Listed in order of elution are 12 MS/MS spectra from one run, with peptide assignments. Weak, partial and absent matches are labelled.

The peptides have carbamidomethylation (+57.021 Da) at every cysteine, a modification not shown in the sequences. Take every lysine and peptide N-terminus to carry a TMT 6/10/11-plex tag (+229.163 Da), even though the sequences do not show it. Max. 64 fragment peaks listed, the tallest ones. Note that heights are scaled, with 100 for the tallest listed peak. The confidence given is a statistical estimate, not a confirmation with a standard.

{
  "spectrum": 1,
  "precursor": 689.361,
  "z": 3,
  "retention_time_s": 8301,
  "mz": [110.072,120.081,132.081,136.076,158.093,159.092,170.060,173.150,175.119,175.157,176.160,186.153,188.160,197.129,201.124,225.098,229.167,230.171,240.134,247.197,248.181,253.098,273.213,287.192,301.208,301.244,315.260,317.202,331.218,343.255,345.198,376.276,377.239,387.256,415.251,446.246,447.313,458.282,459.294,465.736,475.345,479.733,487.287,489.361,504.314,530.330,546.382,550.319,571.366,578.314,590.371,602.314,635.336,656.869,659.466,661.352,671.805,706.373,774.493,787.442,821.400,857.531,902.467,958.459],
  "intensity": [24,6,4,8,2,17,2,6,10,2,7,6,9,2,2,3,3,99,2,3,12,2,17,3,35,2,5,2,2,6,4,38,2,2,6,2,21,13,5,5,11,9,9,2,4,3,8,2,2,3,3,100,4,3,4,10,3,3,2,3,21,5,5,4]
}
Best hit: GQYGADHWM(+15.99)DLVAK at M+1
Probability: 98%
Formula: C87[13C]8H143N21[15N]2O26S
Protein match: Calcyclin-binding protein (EMIHUDRAFT_240172, R1CIA9)
Position in protein: 132-145
Protein's organism: Emiliania huxleyi
Precursor neutral mass: 2065.061 Da (M+1 peak)
Peak identities:
230.171: cleaved tag
376.276: y1
110.072: immonium H
447.313: y2
821.400: b6
159.092: immonium W
479.733: b7 2+
546.382: y3
136.076: immonium Y
415.251: b2
857.531: y6-CH4SO
659.466: y4
635.336: b4
958.459: b7
287.192: b1
706.373: b5
578.314: b3
774.493: y5
550.319: a3
387.256: a2

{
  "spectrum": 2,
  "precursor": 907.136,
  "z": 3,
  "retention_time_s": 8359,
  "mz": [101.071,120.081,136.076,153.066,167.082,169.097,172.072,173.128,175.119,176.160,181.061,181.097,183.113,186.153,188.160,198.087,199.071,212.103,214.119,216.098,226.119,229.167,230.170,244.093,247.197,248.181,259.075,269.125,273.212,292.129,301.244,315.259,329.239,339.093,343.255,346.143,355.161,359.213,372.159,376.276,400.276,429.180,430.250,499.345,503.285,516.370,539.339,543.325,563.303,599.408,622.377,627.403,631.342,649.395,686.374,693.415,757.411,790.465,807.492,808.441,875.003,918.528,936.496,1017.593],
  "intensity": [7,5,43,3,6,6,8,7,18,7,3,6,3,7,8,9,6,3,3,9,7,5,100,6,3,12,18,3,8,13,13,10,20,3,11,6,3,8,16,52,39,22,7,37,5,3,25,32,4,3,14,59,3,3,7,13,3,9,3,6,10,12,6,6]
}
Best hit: VAVQYQVNGDSQSIQDAM(+15.99)YK at M+1
Probability: 98%
Formula: C112[13C]8H190N28[15N]2O39S
Precursor neutral mass: 2718.386 Da (M+1 peak)
Peak identities:
230.170: cleaved tag
627.403: b4
376.276: y1
136.076: immonium Y
400.276: b2
499.345: b3
539.339: y2
329.239: b1
622.377: y3-CH4SO
693.415: y4-CH4SO
301.244: a1
918.528: b6
790.465: b5
101.071: immonium Q
686.374: y3
1017.593: b7
936.496: y6-CH4SO
808.441: y5-CH4SO
599.408: a4
757.411: y4

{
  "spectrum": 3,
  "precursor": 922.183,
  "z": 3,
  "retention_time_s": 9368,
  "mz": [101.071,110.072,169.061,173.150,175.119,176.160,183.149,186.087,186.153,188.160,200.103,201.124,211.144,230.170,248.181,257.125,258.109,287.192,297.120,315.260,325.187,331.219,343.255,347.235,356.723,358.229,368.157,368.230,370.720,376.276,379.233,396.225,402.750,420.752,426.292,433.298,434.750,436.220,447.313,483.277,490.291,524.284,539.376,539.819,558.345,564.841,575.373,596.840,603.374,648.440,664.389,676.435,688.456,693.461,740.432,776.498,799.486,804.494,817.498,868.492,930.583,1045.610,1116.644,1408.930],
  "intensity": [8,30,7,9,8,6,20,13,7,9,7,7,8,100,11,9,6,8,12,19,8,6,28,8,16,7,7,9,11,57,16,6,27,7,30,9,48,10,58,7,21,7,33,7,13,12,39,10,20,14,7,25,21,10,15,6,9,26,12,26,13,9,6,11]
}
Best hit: IM(+15.99)IHQPLGGAQGQAADIEIQAK at M+1
Probability: 99%
Formula: C115[13C]8H205N31[15N]2O36S
Protein match: ATP-dependent Clp protease proteolytic subunit (EMIHUDRAFT_465547, R1DCS9)
Position in protein: 224-245
Protein's organism: Emiliania huxleyi
Precursor neutral mass: 2763.527 Da (M+1 peak)
Peak identities:
230.170: cleaved tag
447.313: y2
376.276: y1
434.750: b5 2+
575.373: y3
539.376: b3-CH4SO
426.292: b2-CH4SO
110.072: immonium H
343.255: b1
868.492: b5
804.494: b5-CH4SO
676.435: b4-CH4SO
490.291: b2
688.456: y4
603.374: b3
183.149: int PL-CO
315.260: a1
740.432: b4
558.345: y3-NH3
186.087: int QG
930.583: y6
817.498: y5
370.720: b4 2+
596.840: b9 2+
1045.610: y7
257.125: int GAQ
799.486: y5-H2O
211.144: int PL
101.071: immonium Q
325.187: int PLGG
539.819: b7 2+
483.277: b6 2+
200.103: int AQ
524.284: int PLGGAQ
1116.644: y8
396.225: int QPLG
258.109: int AAD

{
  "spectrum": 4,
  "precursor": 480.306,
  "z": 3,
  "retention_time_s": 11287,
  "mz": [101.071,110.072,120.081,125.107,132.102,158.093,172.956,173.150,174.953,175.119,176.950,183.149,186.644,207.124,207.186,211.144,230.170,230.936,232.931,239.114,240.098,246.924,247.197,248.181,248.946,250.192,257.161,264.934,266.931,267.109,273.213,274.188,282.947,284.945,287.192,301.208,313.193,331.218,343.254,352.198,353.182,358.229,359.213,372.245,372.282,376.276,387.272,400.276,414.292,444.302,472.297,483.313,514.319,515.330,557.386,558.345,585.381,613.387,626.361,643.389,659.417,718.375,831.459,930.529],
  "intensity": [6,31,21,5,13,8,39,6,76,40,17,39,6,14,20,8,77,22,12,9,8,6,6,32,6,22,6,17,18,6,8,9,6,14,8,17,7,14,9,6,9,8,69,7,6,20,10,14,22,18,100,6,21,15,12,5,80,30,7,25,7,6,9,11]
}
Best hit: ELIPIQQLVR at M+1
Probability: 99%
Formula: C63[13C]4H117N16[15N]O17
Protein match: Proteasome subunit alpha type (EHUX00137_LOCUS19853, A0A7S3WFZ8)
Position in protein: 125-134
Protein's organism: Emiliania huxleyi
Precursor neutral mass: 1437.896 Da (M+1 peak)
Peak identities:
472.297: b2
585.381: b3
230.170: cleaved tag
359.213: b1
175.119: y1
643.389: y5
444.302: a2
515.330: y4
331.218: a1
557.386: a3
387.272: y3
274.188: y2
158.093: y1-NH3
626.361: y5-NH3
101.071: immonium Q
257.161: y2-NH3

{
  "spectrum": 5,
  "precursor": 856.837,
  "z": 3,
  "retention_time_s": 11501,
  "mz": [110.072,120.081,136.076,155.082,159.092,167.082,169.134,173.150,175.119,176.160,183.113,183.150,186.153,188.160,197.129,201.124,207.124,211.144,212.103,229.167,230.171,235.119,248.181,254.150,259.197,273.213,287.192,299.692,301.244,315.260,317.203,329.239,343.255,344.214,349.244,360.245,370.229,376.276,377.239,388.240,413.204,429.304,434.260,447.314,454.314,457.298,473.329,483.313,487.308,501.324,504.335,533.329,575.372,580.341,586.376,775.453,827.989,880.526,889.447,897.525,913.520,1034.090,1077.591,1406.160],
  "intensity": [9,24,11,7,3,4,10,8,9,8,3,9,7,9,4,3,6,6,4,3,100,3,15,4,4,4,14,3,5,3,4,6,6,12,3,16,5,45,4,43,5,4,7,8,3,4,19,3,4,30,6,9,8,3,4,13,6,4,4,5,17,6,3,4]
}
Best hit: GTIPISDLALRPITDAEQAK at M+1
Probability: 90%
Formula: C108[13C]8H197N27[15N]2O35
Precursor neutral mass: 2567.489 Da (M+1 peak)
Peak identities:
230.171: cleaved tag
376.276: y1
388.240: b2
501.324: b3
473.329: a3
913.520: b7
360.245: a2
287.192: b1
775.453: y5
447.314: y2
575.372: y3
827.989: y13 2+
1034.090: y17 2+
370.229: b2-H2O
413.204: int PISD
429.304: y2-H2O
259.197: a1
483.313: b3-H2O
454.314: int LALR

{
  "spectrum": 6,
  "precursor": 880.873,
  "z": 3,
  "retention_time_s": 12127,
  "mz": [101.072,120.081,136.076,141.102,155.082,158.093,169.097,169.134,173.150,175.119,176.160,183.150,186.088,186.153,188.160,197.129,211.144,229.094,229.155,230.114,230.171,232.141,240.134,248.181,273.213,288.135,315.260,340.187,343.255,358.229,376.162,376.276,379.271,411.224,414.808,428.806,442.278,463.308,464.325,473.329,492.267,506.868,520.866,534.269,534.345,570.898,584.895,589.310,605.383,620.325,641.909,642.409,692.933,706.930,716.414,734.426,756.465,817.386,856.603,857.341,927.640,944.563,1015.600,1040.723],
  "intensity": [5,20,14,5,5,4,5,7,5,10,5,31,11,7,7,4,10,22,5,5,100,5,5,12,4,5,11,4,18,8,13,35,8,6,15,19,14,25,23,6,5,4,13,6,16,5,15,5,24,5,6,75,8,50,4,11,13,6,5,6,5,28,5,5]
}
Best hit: LKGVALQDEVLAPIEAASK at M+1
Probability: 99%
Formula: C111[13C]12H210N25[15N]3O34
Protein match: Tudor domain-containing protein (EMIHUDRAFT_452958, R1BI48)
Position in protein: 127-145
Protein's organism: Emiliania huxleyi
Precursor neutral mass: 2639.597 Da (M+1 peak)
Peak identities:
230.171: cleaved tag
642.409: b8 2+
706.930: b9 2+
376.276: y1
183.150: int PI-CO
944.563: y7
463.308: y2
605.383: y4
464.325: b5 2+
428.806: b4 2+
343.255: b1
534.345: y3
584.895: b7 2+
756.465: b10 2+
520.866: b6 2+
734.426: y5
315.260: a1
211.144: int PI
379.271: b3 2+
411.224: int APIE
1015.600: y8
856.603: b4
141.102: int AP-CO
230.114: int AAS
169.097: int AP
927.640: b5
101.072: immonium Q
1040.723: b6
340.187: int PIE
716.414: y5-H2O

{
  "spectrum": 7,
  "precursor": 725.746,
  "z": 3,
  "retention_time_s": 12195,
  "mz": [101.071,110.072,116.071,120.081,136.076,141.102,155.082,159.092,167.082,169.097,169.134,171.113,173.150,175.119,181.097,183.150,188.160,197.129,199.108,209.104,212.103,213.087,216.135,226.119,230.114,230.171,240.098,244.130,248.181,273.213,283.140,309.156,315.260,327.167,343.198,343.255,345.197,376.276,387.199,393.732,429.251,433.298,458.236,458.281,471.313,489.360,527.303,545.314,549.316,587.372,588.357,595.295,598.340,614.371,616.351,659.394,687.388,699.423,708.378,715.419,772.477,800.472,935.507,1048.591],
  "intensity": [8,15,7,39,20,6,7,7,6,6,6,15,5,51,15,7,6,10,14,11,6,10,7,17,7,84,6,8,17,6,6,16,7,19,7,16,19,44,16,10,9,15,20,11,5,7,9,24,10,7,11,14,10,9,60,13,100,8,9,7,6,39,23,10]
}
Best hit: DLSAALPTQLGGLLHAPDR at M+1
Probability: 99%
Formula: C93[13C]4H161N26[15N]O29
Precursor neutral mass: 2174.216 Da (M+1 peak)
Peak identities:
687.388: b5
230.171: cleaved tag
616.351: b4
175.119: y1
800.472: b6
545.314: b3
935.507: y9
458.236: y4
327.167: int PTQ
345.197: b1
387.199: y3
309.156: int PTQ-H2O
110.072: immonium H
171.113: int LG
181.097: int PT-H2O
199.108: int PT
595.295: y5
659.394: a5
209.104: int HA
458.281: b2
588.357: a4
1048.591: y10
213.087: int PD
598.340: b4-H2O
708.378: y6
527.303: b3-H2O
101.071: immonium Q
343.198: int TQL
230.114: int TQ
212.103: int TQ-H2O
169.097: int AP
141.102: int AP-CO
772.477: a6

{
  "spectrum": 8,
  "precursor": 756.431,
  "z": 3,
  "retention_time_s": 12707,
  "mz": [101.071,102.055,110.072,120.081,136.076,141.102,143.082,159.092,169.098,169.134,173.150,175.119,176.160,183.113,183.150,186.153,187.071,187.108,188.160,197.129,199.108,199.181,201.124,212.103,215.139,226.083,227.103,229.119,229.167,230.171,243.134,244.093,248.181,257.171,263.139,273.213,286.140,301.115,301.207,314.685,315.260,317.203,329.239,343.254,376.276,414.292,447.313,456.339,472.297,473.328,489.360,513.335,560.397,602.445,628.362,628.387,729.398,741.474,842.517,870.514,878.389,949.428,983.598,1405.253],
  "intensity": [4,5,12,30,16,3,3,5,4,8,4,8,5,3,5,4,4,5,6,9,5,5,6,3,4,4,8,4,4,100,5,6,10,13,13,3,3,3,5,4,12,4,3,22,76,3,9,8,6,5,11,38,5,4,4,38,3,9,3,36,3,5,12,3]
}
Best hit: ILGDLELIDQGELDHK at M+1
Probability: 99%
Formula: C95[13C]8H170N22[15N]2O32
Precursor neutral mass: 2266.271 Da (M+1 peak)
Peak identities:
230.171: cleaved tag
376.276: y1
628.387: b4
513.335: y2
870.514: b6
343.254: b1
257.171: y2 2+
983.598: b7
315.260: a1
110.072: immonium H
741.474: b5
456.339: b2
244.093: int DQ
201.124: int DL-CO
102.055: immonium E
243.134: int LE
628.362: y3
229.119: int DL
215.139: int LE-CO
314.685: y3 2+
187.071: int GE
101.071: immonium Q
842.517: a6
301.115: int DQG
286.140: int LGD

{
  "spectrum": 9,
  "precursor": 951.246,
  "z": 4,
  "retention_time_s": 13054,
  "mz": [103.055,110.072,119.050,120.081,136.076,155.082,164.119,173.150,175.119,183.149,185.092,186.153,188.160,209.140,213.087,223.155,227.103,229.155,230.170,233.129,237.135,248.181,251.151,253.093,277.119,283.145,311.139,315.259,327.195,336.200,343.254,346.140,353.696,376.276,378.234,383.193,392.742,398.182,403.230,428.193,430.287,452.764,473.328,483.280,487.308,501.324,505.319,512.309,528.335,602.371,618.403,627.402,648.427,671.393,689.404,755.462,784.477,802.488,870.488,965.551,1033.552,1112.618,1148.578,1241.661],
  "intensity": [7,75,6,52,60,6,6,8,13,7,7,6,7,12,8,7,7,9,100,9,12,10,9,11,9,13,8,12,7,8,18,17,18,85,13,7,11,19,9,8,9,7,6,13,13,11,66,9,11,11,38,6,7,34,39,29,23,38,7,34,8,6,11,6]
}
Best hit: ISATSIYFESLPYHVDSQTGLIDYDHLEK at M+2
Probability: 99%
Formula: C168[13C]8H265N37[15N]2O54
Protein match: Serine hydroxymethyltransferase (EMIHUDRAFT_433725, R1DPF5)
Position in protein: 143-171
Protein's organism: Emiliania huxleyi
Precursor neutral mass: 3800.955 Da (M+2 peak)
Peak identities:
230.170: cleaved tag
376.276: y1
110.072: immonium H
505.319: y2
136.076: immonium Y
120.081: immonium F
689.404: b5
802.488: b6
618.403: y3
671.393: b5-H2O
965.551: b7
755.462: y4
784.477: b6-H2O
398.182: int PYH
343.254: b1
283.145: int YF-CO
378.234: y4 2+
487.308: y2-H2O
237.135: int HV
209.140: int HV-CO
315.259: a1
253.093: int DH
602.371: b4
1148.578: y7
501.324: b3
430.287: b2
251.151: int HL
277.119: int FE
1033.552: y6
311.139: int YF
870.488: y5
223.155: int HL-CO
1241.661: b9
1112.618: b8
473.328: a3

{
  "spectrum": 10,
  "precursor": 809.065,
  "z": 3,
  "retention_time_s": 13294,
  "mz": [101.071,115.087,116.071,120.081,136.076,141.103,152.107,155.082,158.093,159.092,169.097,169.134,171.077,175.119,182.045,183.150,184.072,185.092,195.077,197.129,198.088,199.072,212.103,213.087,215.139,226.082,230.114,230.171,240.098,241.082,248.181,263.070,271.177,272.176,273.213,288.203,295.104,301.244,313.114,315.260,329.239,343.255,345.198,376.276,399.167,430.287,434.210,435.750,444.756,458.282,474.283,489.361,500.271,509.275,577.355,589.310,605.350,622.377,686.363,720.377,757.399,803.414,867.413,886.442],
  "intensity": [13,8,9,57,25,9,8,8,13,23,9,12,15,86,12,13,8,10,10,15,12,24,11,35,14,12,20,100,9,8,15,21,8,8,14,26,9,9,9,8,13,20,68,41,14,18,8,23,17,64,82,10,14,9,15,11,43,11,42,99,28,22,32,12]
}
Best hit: DLFDM(+15.99)LTQSNQEAPDWLR at M+1
Probability: 99%
Formula: C103[13C]4H163N26[15N]O35S
Protein match: RNA helicase (EHUX00137_LOCUS41801, A0A7S3TP18)
Position in protein: 210-227
Protein's organism: Emiliania huxleyi
Precursor neutral mass: 2424.173 Da (M+1 peak)
Peak identities:
230.171: cleaved tag
720.377: b4
175.119: y1
474.283: y3
345.198: b1
458.282: b2
120.081: immonium F
605.350: b3
686.363: y5
213.087: int PD
867.413: b5
757.399: y6
288.203: y2
159.092: immonium W
803.414: b5-CH4SO
263.070: int DM(+15.99)
230.114: int TQ
430.287: a2
197.129: int LT-H2O
577.355: a3
399.167: int PDW
215.139: int LT
101.071: immonium Q
158.093: y1-NH3
886.442: y7
212.103: int TQ-H2O
589.310: y4
185.092: int PD-CO
169.097: int AP
141.103: int AP-CO
271.177: y2-NH3

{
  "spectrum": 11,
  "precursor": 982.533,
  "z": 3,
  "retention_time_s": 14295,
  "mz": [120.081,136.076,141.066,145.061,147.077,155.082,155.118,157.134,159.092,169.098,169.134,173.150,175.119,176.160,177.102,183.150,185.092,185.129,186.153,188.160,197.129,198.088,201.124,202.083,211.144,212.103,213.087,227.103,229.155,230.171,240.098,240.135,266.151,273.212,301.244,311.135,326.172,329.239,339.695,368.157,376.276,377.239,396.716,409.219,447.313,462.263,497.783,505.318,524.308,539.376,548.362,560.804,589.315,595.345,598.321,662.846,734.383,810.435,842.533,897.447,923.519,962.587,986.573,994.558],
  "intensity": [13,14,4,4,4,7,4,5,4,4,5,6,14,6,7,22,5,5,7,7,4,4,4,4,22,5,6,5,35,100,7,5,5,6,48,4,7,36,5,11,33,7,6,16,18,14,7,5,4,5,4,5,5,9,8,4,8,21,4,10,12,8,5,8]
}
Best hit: FFATNIASGGLAGAGSLAIVYPLDYAR at M+1
Probability: 90%
Formula: C134[13C]4H211N32[15N]O38
Precursor neutral mass: 2944.577 Da (M+1 peak)
Peak identities:
230.171: cleaved tag
810.435: b5
409.219: y3
136.076: immonium Y
175.119: y1
120.081: immonium F
923.519: b6
897.447: y7
595.345: b3
994.558: b7
734.383: y6
377.239: b1
524.308: b2

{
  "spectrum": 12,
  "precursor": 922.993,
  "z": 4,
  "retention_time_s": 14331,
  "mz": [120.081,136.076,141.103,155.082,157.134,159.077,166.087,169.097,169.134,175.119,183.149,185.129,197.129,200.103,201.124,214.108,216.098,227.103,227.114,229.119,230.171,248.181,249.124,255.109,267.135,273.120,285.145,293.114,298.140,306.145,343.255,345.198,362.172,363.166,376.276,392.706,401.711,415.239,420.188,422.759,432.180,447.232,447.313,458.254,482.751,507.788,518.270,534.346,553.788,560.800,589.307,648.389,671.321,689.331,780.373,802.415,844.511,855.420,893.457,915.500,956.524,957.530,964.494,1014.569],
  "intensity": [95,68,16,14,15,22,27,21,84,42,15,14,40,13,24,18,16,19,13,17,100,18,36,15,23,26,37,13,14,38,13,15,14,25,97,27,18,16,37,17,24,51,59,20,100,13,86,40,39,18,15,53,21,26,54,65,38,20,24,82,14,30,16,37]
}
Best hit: YGGSGELAAAAIAGTVDVGFHLAADDIAPVNSAK at M+2
Probability: 60%
Precursor neutral mass: 3687.943 Da (M+2 peak)
Peak identities:
230.171: cleaved tag
376.276: y1
120.081: immonium F
136.076: immonium Y
447.313: y2
780.373: b6
648.389: y4
534.346: y3
844.511: y6
273.120: int NSA
893.457: b7
422.759: y6 2+
964.494: b8
255.109: int NSA-H2O

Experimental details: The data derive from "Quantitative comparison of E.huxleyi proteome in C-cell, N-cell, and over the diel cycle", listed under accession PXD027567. Taxonomy: Emiliania huxleyi. Quantitative TMT proteomics of whole-cell Emiliania huxleyi proteome over a 24 hour light/dark cycle, and comparing calcifying C-cells with non-calcifying N-cells. The design samples time points across the diel cycle. Protein cleavage by trypsin. The peptide ions were fragmented by HCD; the mass spectrometer was Q Exactive HF.